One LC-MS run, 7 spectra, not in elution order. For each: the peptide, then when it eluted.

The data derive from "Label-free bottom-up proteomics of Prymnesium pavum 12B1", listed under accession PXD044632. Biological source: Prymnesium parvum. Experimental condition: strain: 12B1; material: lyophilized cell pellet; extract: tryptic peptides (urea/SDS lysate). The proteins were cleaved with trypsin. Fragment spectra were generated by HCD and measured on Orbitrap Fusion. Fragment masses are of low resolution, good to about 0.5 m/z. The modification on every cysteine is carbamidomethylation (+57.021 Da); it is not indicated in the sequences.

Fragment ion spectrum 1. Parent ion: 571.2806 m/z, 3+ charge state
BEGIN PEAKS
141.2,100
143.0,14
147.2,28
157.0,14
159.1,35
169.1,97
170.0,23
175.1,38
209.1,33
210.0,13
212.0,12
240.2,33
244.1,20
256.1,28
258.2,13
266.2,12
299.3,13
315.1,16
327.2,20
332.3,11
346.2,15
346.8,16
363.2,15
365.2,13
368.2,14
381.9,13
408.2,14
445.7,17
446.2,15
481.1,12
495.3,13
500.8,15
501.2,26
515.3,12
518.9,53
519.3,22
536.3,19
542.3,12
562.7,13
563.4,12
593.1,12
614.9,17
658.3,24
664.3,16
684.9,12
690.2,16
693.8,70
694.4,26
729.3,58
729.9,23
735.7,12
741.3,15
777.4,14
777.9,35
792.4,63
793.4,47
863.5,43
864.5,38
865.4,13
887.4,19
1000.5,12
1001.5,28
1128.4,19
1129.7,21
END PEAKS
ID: SAPAASVGAHAGAATETSR - 99%
Matched peaks:
y1	175.1
y3	363.2
y6	664.3
y7^2+	368.2
y8	792.4
y9	863.5
y10	1000.5
y10^2+	500.8
y11^2+	536.3
y12	1128.4
y15^2+	693.8
y16^2+	729.3
y17^2+	777.4
y17^3+	518.9
b2	159.1
b3	256.1
b4	327.2
y3-17	346.2
b2-18	141.2
b9-18	694.4
tR = 26.8 min

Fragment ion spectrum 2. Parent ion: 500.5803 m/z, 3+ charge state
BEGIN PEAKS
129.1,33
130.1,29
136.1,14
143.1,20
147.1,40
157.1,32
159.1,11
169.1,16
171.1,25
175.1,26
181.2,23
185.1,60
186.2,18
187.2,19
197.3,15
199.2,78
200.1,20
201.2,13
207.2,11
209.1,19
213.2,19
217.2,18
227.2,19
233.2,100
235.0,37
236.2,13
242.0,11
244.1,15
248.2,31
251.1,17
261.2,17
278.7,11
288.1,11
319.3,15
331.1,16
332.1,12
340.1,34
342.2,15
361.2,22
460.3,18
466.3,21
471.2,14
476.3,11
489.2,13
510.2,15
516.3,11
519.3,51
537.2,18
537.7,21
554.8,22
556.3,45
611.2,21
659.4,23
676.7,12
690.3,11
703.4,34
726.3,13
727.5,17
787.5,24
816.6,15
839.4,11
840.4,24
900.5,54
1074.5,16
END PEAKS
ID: FLMAHGFETFATK - 99%
Matched peaks:
y1	147.1
y2	248.2
y3	319.3
y4	466.3
y8	900.5
y9^2+	519.3
y10^2+	554.8
b2	261.2
y1-18	129.1
a2	233.2
tR = 83.7 min

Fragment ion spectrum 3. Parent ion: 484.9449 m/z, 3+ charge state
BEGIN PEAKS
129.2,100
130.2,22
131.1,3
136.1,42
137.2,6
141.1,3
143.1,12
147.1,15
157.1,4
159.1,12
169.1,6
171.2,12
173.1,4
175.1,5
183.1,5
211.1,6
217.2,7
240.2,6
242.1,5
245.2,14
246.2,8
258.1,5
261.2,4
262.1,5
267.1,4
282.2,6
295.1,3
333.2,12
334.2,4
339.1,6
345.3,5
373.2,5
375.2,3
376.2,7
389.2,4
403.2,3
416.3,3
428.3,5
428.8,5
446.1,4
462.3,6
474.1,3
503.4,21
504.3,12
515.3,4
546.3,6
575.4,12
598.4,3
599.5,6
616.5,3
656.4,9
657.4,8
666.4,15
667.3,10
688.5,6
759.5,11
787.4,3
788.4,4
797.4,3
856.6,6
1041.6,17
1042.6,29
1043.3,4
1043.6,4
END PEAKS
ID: LGIKPFMYGLSVK - 99%
Matched peaks:
y1	147.1
y2	246.2
y3	333.2
y5	503.4
y6	666.4
y7	797.4
y9	1041.6
b2	171.2
b6	656.4
b7	787.4
y1-18	129.2
a2	143.1
Y immonium	136.1
tR = 90.3 min

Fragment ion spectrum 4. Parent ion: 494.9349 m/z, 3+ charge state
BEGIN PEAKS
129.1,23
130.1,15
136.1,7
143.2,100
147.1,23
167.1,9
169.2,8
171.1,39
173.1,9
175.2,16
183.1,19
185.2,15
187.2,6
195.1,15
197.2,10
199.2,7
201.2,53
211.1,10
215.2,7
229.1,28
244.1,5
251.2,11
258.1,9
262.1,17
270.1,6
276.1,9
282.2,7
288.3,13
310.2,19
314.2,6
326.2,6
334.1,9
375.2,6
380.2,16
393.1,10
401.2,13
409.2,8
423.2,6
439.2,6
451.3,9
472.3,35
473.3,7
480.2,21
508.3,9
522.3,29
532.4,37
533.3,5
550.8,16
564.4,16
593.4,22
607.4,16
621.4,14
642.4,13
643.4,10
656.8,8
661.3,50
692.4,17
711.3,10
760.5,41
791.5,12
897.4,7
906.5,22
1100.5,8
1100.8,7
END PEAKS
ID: AVVLGHDVVLSMDK - 99%
Matched peaks:
y1	147.1
y2	262.1
y3	393.1
y3^2+	197.2
y4	480.2
y5	593.4
y8	906.5
y9^2+	522.3
y10	1100.5
y10^2+	550.8
y11^2+	607.4
y12^2+	656.8
b2	171.1
b3	270.1
y1-18	129.1
y2-18	244.1
y3-18	375.2
b5-17	423.2
a2	143.2
y6 or b7	692.4
y7 or b8	791.5
tR = 78.9 min

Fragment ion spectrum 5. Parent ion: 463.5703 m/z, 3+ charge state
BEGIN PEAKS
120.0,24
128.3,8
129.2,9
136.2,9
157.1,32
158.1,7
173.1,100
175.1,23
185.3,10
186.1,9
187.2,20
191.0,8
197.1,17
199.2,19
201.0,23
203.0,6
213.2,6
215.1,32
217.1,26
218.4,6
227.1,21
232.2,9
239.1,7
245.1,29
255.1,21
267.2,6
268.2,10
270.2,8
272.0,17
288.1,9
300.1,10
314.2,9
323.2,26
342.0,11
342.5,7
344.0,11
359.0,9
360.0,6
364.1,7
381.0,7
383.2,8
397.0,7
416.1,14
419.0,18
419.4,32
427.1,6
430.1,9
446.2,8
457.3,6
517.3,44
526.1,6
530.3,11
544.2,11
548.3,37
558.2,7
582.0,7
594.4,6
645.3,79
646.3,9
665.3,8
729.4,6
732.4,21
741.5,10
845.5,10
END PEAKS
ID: SIVDELSPEFPR - 99%
Matched peaks:
y1	175.1
y2	272.0
y3	419.4
y4	548.3
y5	645.3
y5^2+	323.2
y6	732.4
y7	845.5
b2	201.0
b3	300.1
b5	544.2
y1-18	157.1
y2-17	255.1
y4-18	530.3
b5-18	526.1
a2	173.1
F immonium	120.0
y5 isotope	646.3
tR = 96.2 min

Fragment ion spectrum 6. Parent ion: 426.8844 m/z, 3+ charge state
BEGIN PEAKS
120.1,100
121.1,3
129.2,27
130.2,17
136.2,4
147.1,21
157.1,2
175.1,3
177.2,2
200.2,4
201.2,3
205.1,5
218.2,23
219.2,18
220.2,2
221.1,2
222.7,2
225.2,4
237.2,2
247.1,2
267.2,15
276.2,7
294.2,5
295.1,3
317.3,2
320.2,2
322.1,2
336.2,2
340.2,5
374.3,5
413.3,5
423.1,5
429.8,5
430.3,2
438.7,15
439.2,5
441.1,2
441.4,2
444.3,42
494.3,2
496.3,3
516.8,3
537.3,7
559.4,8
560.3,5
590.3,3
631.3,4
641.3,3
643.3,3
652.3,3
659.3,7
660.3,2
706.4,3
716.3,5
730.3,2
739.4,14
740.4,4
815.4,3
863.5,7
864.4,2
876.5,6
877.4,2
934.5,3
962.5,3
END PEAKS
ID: VFGVHSDYGVAK - 99%
Matched peaks:
y1	147.1
y2	218.2
y3	317.3
y4	374.3
y5	537.3
y6	652.3
y7	739.4
y8	876.5
y8^2+	438.7
y10^2+	516.8
y11^2+	590.3
b2	247.1
b9	962.5
y1-18	129.2
y2-18	200.2
b8-18^2+	444.3
a3	276.2
F immonium	120.1
Y immonium	136.2
y7 isotope	740.4
y8 isotope	877.4
tR = 51.2 min

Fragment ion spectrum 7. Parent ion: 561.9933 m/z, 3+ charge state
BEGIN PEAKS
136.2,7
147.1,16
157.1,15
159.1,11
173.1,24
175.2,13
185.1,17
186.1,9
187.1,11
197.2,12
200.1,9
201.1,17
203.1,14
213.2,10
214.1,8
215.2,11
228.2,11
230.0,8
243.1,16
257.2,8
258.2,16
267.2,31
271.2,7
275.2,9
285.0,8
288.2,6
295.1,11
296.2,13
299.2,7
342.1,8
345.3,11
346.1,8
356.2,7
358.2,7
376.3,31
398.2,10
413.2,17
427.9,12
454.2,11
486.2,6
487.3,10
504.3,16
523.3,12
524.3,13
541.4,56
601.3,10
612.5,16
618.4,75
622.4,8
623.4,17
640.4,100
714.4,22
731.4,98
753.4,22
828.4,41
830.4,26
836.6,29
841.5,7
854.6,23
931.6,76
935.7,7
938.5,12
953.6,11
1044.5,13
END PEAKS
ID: KNVAQVLTVINQTQK - 99%
Matched peaks:
y1	147.1
y2	275.2
y3	376.3
y4	504.3
y5	618.4
y6	731.4
y7	830.4
y8	931.6
y9	1044.5
b2	243.1
b3	342.1
b4	413.2
b5	541.4
b5^2+	271.2
b6	640.4
b7	753.4
b8	854.6
b8^2+	427.9
b9	953.6
y2-18	257.2
y2-17	258.2
y3-18	358.2
y4-18	486.2
y5-17	601.3
y6-17	714.4
b5-17	524.3
b6-18	622.4
b6-17	623.4
b9-18	935.7
a2	215.2
tR = 67.6 min